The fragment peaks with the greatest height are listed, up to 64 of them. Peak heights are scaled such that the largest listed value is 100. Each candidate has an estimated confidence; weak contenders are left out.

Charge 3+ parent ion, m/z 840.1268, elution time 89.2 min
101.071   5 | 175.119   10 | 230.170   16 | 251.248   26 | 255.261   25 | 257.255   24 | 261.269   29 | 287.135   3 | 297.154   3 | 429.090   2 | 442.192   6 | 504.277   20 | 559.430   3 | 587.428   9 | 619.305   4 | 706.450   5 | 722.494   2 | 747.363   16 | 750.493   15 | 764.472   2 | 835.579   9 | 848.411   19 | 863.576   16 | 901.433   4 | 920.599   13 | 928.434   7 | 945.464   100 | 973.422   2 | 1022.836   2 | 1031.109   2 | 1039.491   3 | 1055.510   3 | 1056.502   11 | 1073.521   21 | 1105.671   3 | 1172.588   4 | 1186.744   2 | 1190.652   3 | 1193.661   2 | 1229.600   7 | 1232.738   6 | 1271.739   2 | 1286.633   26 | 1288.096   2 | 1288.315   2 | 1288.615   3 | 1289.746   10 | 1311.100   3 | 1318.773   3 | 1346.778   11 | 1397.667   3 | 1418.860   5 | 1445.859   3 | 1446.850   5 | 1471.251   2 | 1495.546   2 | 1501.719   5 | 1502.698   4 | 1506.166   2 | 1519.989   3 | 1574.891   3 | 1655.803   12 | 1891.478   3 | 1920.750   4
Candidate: [TMT6plex]-K[TMT6plex]YLGPSQGGVQPTGADTVER
Certainty: 99%
Modifications: a TMT 6/10/11-plex tag on the N-terminus and a TMT 6/10/11-plex tag on K1
Elemental formula: C104[13C]8H182N28[15N]2O35
Mass error: -0.3 ppm
Backbone bonds with an ion: 14 of 19
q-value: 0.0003
Source protein: General vesicular transport factor p115 (MGAL_10B080518, A0A8B6BYG9)
Location: 6-25
Residues whose order the peaks leave open: S6-Q7, G14-A15, T17-E19
Peak assignments:
101.071,Q immonium
175.119,y1+
230.170,intact tag
287.135,y2-NH3+
442.192,PTGAD internal
504.277,y4+
559.430,a1+
587.428,b1+
619.305,y5+
722.494,a2+
747.363,y7+
750.493,b2+
835.579,a3+
848.411,y8+
863.576,b3+
920.599,b4+
928.434,y9-NH3+
945.464,y9+
1055.510,y10-H2O+
1056.502,y10-NH3+
1073.521,y10+
1172.588,y11+
1232.738,b7+
1286.633,y13+
1346.778,b9+
1397.667,y14-NH3+
1445.859,b10+
1501.719,y15+
1655.803,y17+

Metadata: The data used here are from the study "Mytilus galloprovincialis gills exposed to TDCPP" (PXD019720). Sample species: Mytilus galloprovincialis. Experimental condition: run type: fraction series; material: gills; mixed conditions: control, solvent control (acetone) and TDCPP 10 µg/L at 7 and 28 days; extract: high pH reversed-phase peptide fraction; fraction: fraction 5. Cleavage enzyme: trypsin. MS instrument: LTQ Orbitrap Elite.